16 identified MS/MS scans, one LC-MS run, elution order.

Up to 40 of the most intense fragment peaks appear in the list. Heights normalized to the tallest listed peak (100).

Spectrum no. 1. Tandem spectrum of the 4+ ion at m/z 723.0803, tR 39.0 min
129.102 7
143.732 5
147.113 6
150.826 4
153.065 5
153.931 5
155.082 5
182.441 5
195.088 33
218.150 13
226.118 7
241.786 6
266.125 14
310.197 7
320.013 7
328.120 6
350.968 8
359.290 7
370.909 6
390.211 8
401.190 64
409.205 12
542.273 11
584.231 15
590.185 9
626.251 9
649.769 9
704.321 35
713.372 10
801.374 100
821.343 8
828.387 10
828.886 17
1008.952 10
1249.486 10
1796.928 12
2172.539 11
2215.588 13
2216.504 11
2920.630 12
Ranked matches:
  GHAYLM(+15.99)GVVQHPYGESDTGAPGANEDAK picked at isotope +2 - 85%
Fragment assignments:
129.102 7 y1-H2O
143.732 5 ?
147.113 6 y1
150.826 4 ?
153.065 5 ?
153.931 5 ?
155.082 5 internal-PG
182.441 5 ?
195.088 33 b2
218.150 13 y2
226.118 7 internal-GAP
241.786 6 ?
266.125 14 b3
310.197 7 ?
320.013 7 ?
328.120 6 ?
350.968 8 ?
359.290 7 ?
370.909 6 ?
390.211 8 ?
401.190 64 y8^2
409.205 12 ?
542.273 11 b5
584.231 15 internal-PGANED
590.185 9 ?
626.251 9 ?
649.769 9 ?
704.321 35 y7
713.372 10 ?
801.374 100 y8
821.343 8 ?
828.387 10 b15^2
828.886 17 b15^2+i
1008.952 10 ?
1249.486 10 ?
1796.928 12 ?
2172.539 11 ?
2215.588 13 ?
2216.504 11 ?
2920.630 12 ?

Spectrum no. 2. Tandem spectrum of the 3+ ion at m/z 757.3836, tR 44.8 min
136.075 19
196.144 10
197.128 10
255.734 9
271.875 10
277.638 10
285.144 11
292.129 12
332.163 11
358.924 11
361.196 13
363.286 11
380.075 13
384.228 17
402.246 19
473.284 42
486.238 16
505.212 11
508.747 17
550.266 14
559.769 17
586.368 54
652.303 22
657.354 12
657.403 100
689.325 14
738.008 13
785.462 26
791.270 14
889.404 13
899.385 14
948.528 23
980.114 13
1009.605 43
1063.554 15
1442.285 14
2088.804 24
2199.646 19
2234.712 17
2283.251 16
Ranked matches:
  QLAEQHQAQTADYQALAQVR picked at isotope +1 - 90%
Fragment assignments:
136.075 19 immonium Y
196.144 10 ?
197.128 10 ?
255.734 9 ?
271.875 10 ?
277.638 10 ?
285.144 11 ?
292.129 12 internal-YQ
332.163 11 ?
358.924 11 ?
361.196 13 ?
363.286 11 ?
380.075 13 ?
384.228 17 ?
402.246 19 y3
473.284 42 y4
486.238 16 ?
505.212 11 ?
508.747 17 b9-H2O^2
550.266 14 ?
559.769 17 b10-NH3^2
586.368 54 y5
652.303 22 b12-H2O^2
657.354 12 ?
657.403 100 y6
689.325 14 ?
738.008 13 ?
785.462 26 y7
791.270 14 ?
889.404 13 ?
899.385 14 ?
948.528 23 y8
980.114 13 ?
1009.605 43 ?
1063.554 15 y9
1442.285 14 ?
2088.804 24 ?
2199.646 19 ?
2234.712 17 ?
2283.251 16 ?

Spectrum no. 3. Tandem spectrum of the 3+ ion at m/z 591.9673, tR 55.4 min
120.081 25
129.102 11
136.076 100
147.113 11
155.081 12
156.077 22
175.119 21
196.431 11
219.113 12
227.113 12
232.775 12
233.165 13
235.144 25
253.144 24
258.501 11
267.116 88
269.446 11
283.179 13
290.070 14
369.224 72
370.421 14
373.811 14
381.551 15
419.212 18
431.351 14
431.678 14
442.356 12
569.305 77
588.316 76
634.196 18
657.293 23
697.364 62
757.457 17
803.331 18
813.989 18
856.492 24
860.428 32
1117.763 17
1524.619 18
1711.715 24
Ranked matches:
  IENASGDLIYQAEPPR picked at isotope +1 - 90%
Fragment assignments:
120.081 25 ?
129.102 11 ?
136.076 100 immonium Y
147.113 11 ?
155.081 12 ?
156.077 22 ?
175.119 21 y1
196.431 11 ?
219.113 12 ?
227.113 12 ?
232.775 12 ?
233.165 13 ?
235.144 25 ?
253.144 24 ?
258.501 11 ?
267.116 88 ?
269.446 11 ?
283.179 13 ?
290.070 14 ?
369.224 72 y3
370.421 14 ?
373.811 14 ?
381.551 15 ?
419.212 18 ?
431.351 14 ?
431.678 14 ?
442.356 12 ?
569.305 77 y5
588.316 76 ?
634.196 18 ?
657.293 23 ?
697.364 62 y6
757.457 17 ?
803.331 18 ?
813.989 18 ?
856.492 24 ?
860.428 32 y7
1117.763 17 ?
1524.619 18 ?
1711.715 24 ?

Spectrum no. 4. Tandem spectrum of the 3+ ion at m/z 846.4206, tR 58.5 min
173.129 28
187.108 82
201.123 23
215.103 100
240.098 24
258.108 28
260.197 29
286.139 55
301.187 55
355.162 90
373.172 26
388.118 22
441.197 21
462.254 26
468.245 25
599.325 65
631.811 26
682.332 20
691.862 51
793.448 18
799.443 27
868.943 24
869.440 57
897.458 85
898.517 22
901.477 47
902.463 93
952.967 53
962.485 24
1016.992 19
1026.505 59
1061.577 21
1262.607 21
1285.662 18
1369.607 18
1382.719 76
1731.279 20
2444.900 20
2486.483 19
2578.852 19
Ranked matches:
  DVASIEQGPEQPHSYVSIGGGPGVR picked at isotope +1 - 95%
Fragment assignments:
173.129 28 internal-SI-CO
187.108 82 a2
201.123 23 internal-SI
215.103 100 b2
240.098 24 internal-EQ-H2O
258.108 28 internal-EQ
260.197 29 ?
286.139 55 b3
301.187 55 ?
355.162 90 b4-H2O
373.172 26 b4
388.118 22 ?
441.197 21 ?
462.254 26 ?
468.245 25 b5-H2O
599.325 65 y7
631.811 26 ?
682.332 20 ?
691.862 51 y14^2
793.448 18 ?
799.443 27 y9
868.943 24 y17^2
869.440 57 y17^2+i
897.458 85 y18^2
898.517 22 y10
901.477 47 ?
902.463 93 ?
952.967 53 y19-NH3^2
962.485 24 ?
1016.992 19 y20-H2O^2
1026.505 59 b20^2
1061.577 21 y11
1262.607 21 ?
1285.662 18 y13
1369.607 18 ?
1382.719 76 y14
1731.279 20 ?
2444.900 20 ?
2486.483 19 ?
2578.852 19 ?

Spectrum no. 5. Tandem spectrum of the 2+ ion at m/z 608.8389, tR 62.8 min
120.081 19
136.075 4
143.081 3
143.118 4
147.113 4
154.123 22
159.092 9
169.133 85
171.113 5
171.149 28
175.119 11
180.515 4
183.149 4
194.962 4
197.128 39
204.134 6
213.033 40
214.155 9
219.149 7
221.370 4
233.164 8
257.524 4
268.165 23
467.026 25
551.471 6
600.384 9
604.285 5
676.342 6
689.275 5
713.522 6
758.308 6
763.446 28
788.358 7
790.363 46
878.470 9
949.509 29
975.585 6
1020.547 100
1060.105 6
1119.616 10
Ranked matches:
  PVAADYAQLLR - 99%
Fragment assignments:
120.081 19 ?
136.075 4 immonium Y
143.081 3 internal-AA
143.118 4 internal-VA-CO
147.113 4 ?
154.123 22 ?
159.092 9 ?
169.133 85 a2
171.113 5 internal-VA
171.149 28 ?
175.119 11 y1
180.515 4 ?
183.149 4 ?
194.962 4 ?
197.128 39 b2
204.134 6 ?
213.033 40 ?
214.155 9 ?
219.149 7 ?
221.370 4 ?
233.164 8 ?
257.524 4 ?
268.165 23 b3
467.026 25 ?
551.471 6 ?
600.384 9 y5
604.285 5 ?
676.342 6 ?
689.275 5 ?
713.522 6 ?
758.308 6 ?
763.446 28 y6
788.358 7 ?
790.363 46 ?
878.470 9 y7
949.509 29 y8
975.585 6 ?
1020.547 100 y9
1060.105 6 ?
1119.616 10 y10

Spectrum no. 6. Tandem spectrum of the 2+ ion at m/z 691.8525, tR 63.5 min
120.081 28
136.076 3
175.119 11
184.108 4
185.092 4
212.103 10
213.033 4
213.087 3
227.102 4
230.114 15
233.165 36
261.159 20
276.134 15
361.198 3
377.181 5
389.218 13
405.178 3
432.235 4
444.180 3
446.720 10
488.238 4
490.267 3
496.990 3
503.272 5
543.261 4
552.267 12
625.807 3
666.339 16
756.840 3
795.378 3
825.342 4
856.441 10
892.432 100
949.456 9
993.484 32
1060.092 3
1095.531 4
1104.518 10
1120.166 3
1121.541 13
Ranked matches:
  IFQTPEYAAWR picked at isotope +1 - 99%
Fragment assignments:
120.081 28 immonium F
136.076 3 immonium Y
175.119 11 y1
184.108 4 ?
185.092 4 ?
212.103 10 internal-QT-H2O
213.033 4 ?
213.087 3 ?
227.102 4 internal-PE
230.114 15 internal-QT
233.165 36 a2
261.159 20 b2
276.134 15 internal-FQ
361.198 3 y2
377.181 5 internal-FQT
389.218 13 b3
405.178 3 ?
432.235 4 y3
444.180 3 ?
446.720 10 y7^2
488.238 4 y8-H2O^2
490.267 3 b4
496.990 3 ?
503.272 5 y4
543.261 4 ?
552.267 12 y9-H2O^2
625.807 3 y10-H2O^2
666.339 16 y5
756.840 3 ?
795.378 3 y6
825.342 4 ?
856.441 10 ?
892.432 100 y7
949.456 9 ?
993.484 32 y8
1060.092 3 ?
1095.531 4 ?
1104.518 10 y9-NH3
1120.166 3 ?
1121.541 13 y9

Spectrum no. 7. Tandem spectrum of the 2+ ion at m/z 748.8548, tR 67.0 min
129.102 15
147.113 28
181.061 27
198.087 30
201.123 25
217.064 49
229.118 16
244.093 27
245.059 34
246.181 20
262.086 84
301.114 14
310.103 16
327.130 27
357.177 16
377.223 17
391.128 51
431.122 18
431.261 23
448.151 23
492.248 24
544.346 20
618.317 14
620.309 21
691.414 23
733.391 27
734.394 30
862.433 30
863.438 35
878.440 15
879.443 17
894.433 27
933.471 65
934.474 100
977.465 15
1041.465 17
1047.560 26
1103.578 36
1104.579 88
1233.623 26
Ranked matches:
  M(+15.99)NEGLAEIQDMVK picked at isotope +3 - 99%
Fragment assignments:
129.102 15 y1-H2O
147.113 28 y1
181.061 27 ?
198.087 30 b2-CH4SO
201.123 25 ?
217.064 49 ?
229.118 16 ?
244.093 27 ?
245.059 34 b2-NH3
246.181 20 y2
262.086 84 b2
301.114 14 internal-NEG
310.103 16 ?
327.130 27 b3-CH4SO
357.177 16 internal-IQD
377.223 17 y3
391.128 51 b3
431.122 18 b4-NH3
431.261 23 ?
448.151 23 b4
492.248 24 y4
544.346 20 ?
618.317 14 ?
620.309 21 y5
691.414 23 ?
733.391 27 y6
734.394 30 y6+i
862.433 30 y7
863.438 35 y7+i
878.440 15 ?
879.443 17 ?
894.433 27 ?
933.471 65 y8
934.474 100 y8+i
977.465 15 ?
1041.465 17 ?
1047.560 26 ?
1103.578 36 y10
1104.579 88 y10+i
1233.623 26 ?

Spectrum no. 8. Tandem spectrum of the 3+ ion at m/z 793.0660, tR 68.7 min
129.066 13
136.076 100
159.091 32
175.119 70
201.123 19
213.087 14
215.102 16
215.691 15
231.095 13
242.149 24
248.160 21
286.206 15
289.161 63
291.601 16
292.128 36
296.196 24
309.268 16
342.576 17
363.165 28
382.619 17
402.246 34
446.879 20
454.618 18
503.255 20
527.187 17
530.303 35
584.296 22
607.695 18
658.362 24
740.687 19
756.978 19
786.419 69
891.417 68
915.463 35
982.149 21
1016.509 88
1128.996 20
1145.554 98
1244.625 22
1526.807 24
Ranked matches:
  YQASVDQVLQVETEQQQLNR picked at isotope +1 - 99%
Fragment assignments:
129.066 13 ?
136.076 100 immonium Y
159.091 32 ?
175.119 70 y1
201.123 19 ?
213.087 14 internal-ET-H2O
215.102 16 internal-VD
215.691 15 ?
231.095 13 internal-ET
242.149 24 internal-LQ
248.160 21 ?
286.206 15 ?
289.161 63 y2
291.601 16 ?
292.128 36 b2
296.196 24 ?
309.268 16 ?
342.576 17 ?
363.165 28 b3
382.619 17 ?
402.246 34 y3
446.879 20 ?
454.618 18 ?
503.255 20 ?
527.187 17 ?
530.303 35 y4
584.296 22 ?
607.695 18 ?
658.362 24 y5
740.687 19 ?
756.978 19 ?
786.419 69 y6
891.417 68 b8
915.463 35 y7
982.149 21 ?
1016.509 88 y8
1128.996 20 ?
1145.554 98 y9
1244.625 22 y10
1526.807 24 ?

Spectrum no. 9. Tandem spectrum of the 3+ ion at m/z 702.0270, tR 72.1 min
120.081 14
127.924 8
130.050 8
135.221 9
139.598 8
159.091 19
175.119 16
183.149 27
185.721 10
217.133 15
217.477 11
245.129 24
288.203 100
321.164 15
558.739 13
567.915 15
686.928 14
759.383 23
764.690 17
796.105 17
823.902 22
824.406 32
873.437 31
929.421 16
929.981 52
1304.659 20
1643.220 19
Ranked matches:
  FPIVEGSEAERGIDISDLR picked at isotope +1 - 90%
Fragment assignments:
120.081 14 immonium F
127.924 8 ?
130.050 8 ?
135.221 9 ?
139.598 8 ?
159.091 19 ?
175.119 16 y1
183.149 27 ?
185.721 10 ?
217.133 15 a2
217.477 11 ?
245.129 24 b2
288.203 100 y2
321.164 15 ?
558.739 13 ?
567.915 15 ?
686.928 14 ?
759.383 23 y14^2
764.690 17 ?
796.105 17 ?
823.902 22 y15^2
824.406 32 y15^2+i
873.437 31 y16^2
929.421 16 ?
929.981 52 y17^2
1304.659 20 ?
1643.220 19 ?

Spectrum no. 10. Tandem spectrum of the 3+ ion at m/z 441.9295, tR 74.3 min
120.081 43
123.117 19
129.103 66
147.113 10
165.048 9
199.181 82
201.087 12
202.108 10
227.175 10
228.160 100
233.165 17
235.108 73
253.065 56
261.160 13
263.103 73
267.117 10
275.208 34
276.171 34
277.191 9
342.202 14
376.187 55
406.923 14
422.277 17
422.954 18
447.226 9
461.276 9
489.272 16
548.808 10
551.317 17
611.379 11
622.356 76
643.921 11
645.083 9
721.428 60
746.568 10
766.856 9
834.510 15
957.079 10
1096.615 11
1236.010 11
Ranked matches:
  IIDFLVAEFKK picked at isotope +1 - 99%
Fragment assignments:
120.081 43 immonium F
123.117 19 ?
129.103 66 y1-H2O
147.113 10 y1
165.048 9 ?
199.181 82 a2
201.087 12 ?
202.108 10 ?
227.175 10 b2
228.160 100 ?
233.165 17 ?
235.108 73 ?
253.065 56 ?
261.160 13 ?
263.103 73 ?
267.117 10 ?
275.208 34 y2
276.171 34 ?
277.191 9 ?
342.202 14 b3
376.187 55 internal-IDF
406.923 14 ?
422.277 17 y3
422.954 18 ?
447.226 9 internal-VAEF
461.276 9 a4
489.272 16 b4
548.808 10 y9^2
551.317 17 y4
611.379 11 ?
622.356 76 y5
643.921 11 ?
645.083 9 ?
721.428 60 y6
746.568 10 ?
766.856 9 ?
834.510 15 y7
957.079 10 ?
1096.615 11 y9
1236.010 11 ?

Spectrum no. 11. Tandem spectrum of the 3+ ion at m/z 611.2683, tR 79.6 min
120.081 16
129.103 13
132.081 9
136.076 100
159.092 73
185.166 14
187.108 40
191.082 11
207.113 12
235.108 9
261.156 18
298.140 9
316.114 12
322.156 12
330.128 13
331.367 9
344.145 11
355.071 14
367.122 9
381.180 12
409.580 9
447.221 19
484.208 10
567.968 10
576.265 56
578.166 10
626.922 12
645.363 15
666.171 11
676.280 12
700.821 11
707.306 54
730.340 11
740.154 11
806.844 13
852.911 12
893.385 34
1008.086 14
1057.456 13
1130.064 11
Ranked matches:
  SSSVEDAVYWMEDANK picked at isotope +1 - 90%
Fragment assignments:
120.081 16 ?
129.103 13 y1-H2O
132.081 9 ?
136.076 100 immonium Y
159.092 73 immonium W
185.166 14 ?
187.108 40 internal-SV
191.082 11 ?
207.113 12 ?
235.108 9 ?
261.156 18 y2
298.140 9 ?
316.114 12 internal-EDA
322.156 12 ?
330.128 13 ?
331.367 9 ?
344.145 11 internal-VED
355.071 14 ?
367.122 9 ?
381.180 12 ?
409.580 9 ?
447.221 19 y4
484.208 10 ?
567.968 10 ?
576.265 56 y5
578.166 10 ?
626.922 12 ?
645.363 15 ?
666.171 11 ?
676.280 12 b7
700.821 11 ?
707.306 54 y6
730.340 11 ?
740.154 11 ?
806.844 13 ?
852.911 12 ?
893.385 34 y7
1008.086 14 ?
1057.456 13 ?
1130.064 11 ?

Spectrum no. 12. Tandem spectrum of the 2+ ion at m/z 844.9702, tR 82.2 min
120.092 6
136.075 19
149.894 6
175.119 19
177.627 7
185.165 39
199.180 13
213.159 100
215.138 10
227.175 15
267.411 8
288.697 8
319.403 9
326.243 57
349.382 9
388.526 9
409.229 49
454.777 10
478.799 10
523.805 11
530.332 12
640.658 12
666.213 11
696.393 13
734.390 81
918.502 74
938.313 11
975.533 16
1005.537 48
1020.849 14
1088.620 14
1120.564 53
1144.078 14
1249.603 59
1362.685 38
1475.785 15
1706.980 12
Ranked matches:
  VLIIEDSPALAEVYR picked at isotope +1 - 99%
Fragment assignments:
120.092 6 ?
136.075 19 immonium Y
149.894 6 ?
175.119 19 y1
177.627 7 ?
185.165 39 a2
199.180 13 internal-LI-CO
213.159 100 b2
215.138 10 ?
227.175 15 internal-LI
267.411 8 ?
288.697 8 ?
319.403 9 ?
326.243 57 b3
349.382 9 ?
388.526 9 ?
409.229 49 ?
454.777 10 ?
478.799 10 ?
523.805 11 ?
530.332 12 ?
640.658 12 ?
666.213 11 ?
696.393 13 ?
734.390 81 ?
918.502 74 y8
938.313 11 ?
975.533 16 ?
1005.537 48 y9
1020.849 14 ?
1088.620 14 ?
1120.564 53 y10
1144.078 14 ?
1249.603 59 y11
1362.685 38 y12
1475.785 15 y13
1706.980 12 ?

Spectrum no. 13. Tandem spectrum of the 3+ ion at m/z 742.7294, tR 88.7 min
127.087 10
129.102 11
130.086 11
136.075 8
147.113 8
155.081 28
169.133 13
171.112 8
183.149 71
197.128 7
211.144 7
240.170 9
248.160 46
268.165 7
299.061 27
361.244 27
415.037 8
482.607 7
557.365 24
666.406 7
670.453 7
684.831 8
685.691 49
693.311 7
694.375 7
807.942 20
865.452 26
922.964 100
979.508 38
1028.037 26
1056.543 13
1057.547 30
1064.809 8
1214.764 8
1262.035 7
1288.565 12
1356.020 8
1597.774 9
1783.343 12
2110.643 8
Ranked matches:
  IGPIDDQVWRDEMLPVITK picked at isotope +1 - 99%
Fragment assignments:
127.087 10 internal-GP-CO
129.102 11 y1-H2O
130.086 11 y1-NH3
136.075 8 ?
147.113 8 y1
155.081 28 internal-GP
169.133 13 internal-PV-CO
171.112 8 b2
183.149 71 internal-PI-CO
197.128 7 internal-PV
211.144 7 internal-PI
240.170 9 a3
248.160 46 y2
268.165 7 b3
299.061 27 ?
361.244 27 y3
415.037 8 ?
482.607 7 ?
557.365 24 y5
666.406 7 ?
670.453 7 y6
684.831 8 ?
685.691 49 y17^3
693.311 7 ?
694.375 7 y11^2
807.942 20 y13^2
865.452 26 y14^2
922.964 100 y15^2
979.508 38 y16^2
1028.037 26 y17^2
1056.543 13 y18^2
1057.547 30 ?
1064.809 8 ?
1214.764 8 ?
1262.035 7 ?
1288.565 12 ?
1356.020 8 ?
1597.774 9 ?
1783.343 12 ?
2110.643 8 ?

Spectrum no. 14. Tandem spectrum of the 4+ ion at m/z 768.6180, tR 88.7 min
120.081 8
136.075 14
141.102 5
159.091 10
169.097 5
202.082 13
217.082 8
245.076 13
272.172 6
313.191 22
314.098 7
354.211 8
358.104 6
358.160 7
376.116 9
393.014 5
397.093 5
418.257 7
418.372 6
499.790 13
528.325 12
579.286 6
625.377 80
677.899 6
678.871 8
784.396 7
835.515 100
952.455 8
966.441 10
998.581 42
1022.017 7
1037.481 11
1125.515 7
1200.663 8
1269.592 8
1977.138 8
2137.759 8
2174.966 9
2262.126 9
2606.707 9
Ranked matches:
  SNEWAGHLAAMASEEMDEIYPIPAGKPR picked at isotope +1 - 90%
Fragment assignments:
120.081 8 ?
136.075 14 immonium Y
141.102 5 internal-PA-CO
159.091 10 immonium W
169.097 5 internal-PA
202.082 13 b2
217.082 8 internal-SE
245.076 13 internal-DE
272.172 6 y2
313.191 22 y6^2
314.098 7 b3-NH3
354.211 8 internal-PAGK
358.104 6 internal-EMD-H2O
358.160 7 internal-DEI
376.116 9 internal-EMD
393.014 5 ?
397.093 5 ?
418.257 7 y8^2
418.372 6 ?
499.790 13 y9^2
528.325 12 y5
579.286 6 ?
625.377 80 y6
677.899 6 ?
678.871 8 ?
784.396 7 ?
835.515 100 y8
952.455 8 ?
966.441 10 b9
998.581 42 y9
1022.017 7 ?
1037.481 11 b10
1125.515 7 ?
1200.663 8 ?
1269.592 8 ?
1977.138 8 ?
2137.759 8 ?
2174.966 9 ?
2262.126 9 ?
2606.707 9 ?

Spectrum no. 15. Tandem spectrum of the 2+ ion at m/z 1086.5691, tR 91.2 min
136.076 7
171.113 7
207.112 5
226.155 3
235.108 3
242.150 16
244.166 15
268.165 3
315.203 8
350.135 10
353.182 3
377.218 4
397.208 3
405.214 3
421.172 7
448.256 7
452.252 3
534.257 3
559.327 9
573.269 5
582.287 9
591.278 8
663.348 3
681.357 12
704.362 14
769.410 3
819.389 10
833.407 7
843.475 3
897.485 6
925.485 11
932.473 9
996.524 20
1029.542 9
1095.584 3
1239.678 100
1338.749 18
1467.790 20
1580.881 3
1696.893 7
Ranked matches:
  GLAYADIEVPLGEGQVMLAPK picked at isotope +1 - 90%
Fragment assignments:
136.076 7 immonium Y
171.113 7 b2
207.112 5 internal-AY-CO
226.155 3 y2-H2O
235.108 3 internal-AY
242.150 16 b3
244.166 15 y2
268.165 3 internal-PLG
315.203 8 y3
350.135 10 internal-YAD
353.182 3 ?
377.218 4 a4
397.208 3 internal-PLGE
405.214 3 b4
421.172 7 internal-AYAD
448.256 7 ?
452.252 3 ?
534.257 3 ?
559.327 9 y5
573.269 5 b6-H2O
582.287 9 internal-PLGEGQ
591.278 8 b6
663.348 3 ?
681.357 12 ?
704.362 14 b7
769.410 3 ?
819.389 10 ?
833.407 7 b8
843.475 3 y8
897.485 6 ?
925.485 11 ?
932.473 9 b9
996.524 20 ?
1029.542 9 ?
1095.584 3 ?
1239.678 100 y12
1338.749 18 y13
1467.790 20 y14
1580.881 3 y15
1696.893 7 ?

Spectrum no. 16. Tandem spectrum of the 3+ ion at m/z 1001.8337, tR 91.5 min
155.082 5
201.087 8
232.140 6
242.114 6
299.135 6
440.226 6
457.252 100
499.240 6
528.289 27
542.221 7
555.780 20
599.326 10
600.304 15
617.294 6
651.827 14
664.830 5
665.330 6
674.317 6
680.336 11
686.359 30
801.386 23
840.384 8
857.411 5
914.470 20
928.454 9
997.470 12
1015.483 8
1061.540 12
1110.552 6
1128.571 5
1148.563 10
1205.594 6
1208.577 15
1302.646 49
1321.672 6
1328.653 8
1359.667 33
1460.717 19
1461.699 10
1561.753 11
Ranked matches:
  QAGSTGGLNAASIAELTTGPGSFLDSAAPQGR picked at isotope +1 - 99%
Fragment assignments:
155.082 5 internal-GP
201.087 8 internal-AE
232.140 6 y2
242.114 6 internal-PGS
299.135 6 internal-GPGS
440.226 6 y4-NH3
457.252 100 y4
499.240 6 ?
528.289 27 y5
542.221 7 b7-NH3
555.780 20 ?
599.326 10 y6
600.304 15 ?
617.294 6 internal-PGSFLD
651.827 14 y13^2
664.830 5 ?
665.330 6 ?
674.317 6 ?
680.336 11 y14^2
686.359 30 y7
801.386 23 y8
840.384 8 b10-NH3
857.411 5 b10
914.470 20 y9
928.454 9 b11
997.470 12 b12-H2O
1015.483 8 b12
1061.540 12 y10
1110.552 6 b13-H2O
1128.571 5 b13
1148.563 10 y11
1205.594 6 y12
1208.577 15 ?
1302.646 49 y13
1321.672 6 ?
1328.653 8 b15
1359.667 33 y14
1460.717 19 y15
1461.699 10 ?
1561.753 11 y16

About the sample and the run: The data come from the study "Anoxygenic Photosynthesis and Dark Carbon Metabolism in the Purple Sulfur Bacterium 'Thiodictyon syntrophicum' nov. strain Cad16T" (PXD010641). organism=Candidatus Thiodictyon syntrophicum str. Cad16. Cell pellets lysed in sodium deoxycholate, sonicated, digested with iST kit; nanoLC C18 column, Q Exactive DDA, label-free quantification with MaxQuant. Conditions of this sample: strain: Cad16T; genome: GCA_002813775.1; material: cells from in situ dialysis bag culture; medium: autotrophic Pfennig's medium II; setting: Lake Cadagno chemocline, in situ. Proteins were subjected to digestion with trypsin. Peptides were fragmented with HCD and the spectra were recorded on Q Exactive.